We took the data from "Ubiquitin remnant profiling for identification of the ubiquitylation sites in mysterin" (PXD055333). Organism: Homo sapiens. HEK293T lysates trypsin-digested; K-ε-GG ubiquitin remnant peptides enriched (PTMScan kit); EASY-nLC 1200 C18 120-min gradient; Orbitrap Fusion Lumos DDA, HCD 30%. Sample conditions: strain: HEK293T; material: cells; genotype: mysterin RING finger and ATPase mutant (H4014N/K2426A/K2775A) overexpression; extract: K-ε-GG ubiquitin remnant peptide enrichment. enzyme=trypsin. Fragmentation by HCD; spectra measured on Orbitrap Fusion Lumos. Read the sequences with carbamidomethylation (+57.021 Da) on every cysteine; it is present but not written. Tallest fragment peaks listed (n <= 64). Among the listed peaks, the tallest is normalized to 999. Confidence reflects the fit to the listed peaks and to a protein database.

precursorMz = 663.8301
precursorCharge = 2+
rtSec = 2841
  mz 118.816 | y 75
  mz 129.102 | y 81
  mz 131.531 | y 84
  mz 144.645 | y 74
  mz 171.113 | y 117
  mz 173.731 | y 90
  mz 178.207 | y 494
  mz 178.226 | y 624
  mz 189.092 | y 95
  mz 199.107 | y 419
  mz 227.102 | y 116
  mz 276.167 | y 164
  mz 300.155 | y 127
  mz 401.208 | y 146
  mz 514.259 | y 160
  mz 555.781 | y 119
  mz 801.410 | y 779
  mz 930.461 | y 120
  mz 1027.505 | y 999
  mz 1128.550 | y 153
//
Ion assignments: y2 +TR at 276.167, y7 at 801.410, y7 2+ at 401.208, y9 +PE at 1027.505, y9 2+ at 514.259, y10 +T at 1128.550, b2 +TP at 199.107, b3 +T at 300.155, a2 at 171.113, PE internal at 227.102
Ranking: {"TPTPEPAEVETR": 0.90}
Chemical formula: C56H91N15O22 | Bonds covered: 4 of 11 | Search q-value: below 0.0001 | Species: Homo sapiens | Order not fixed by the main ion series: T1-P2, P4-E5, P6-E10, T11-R12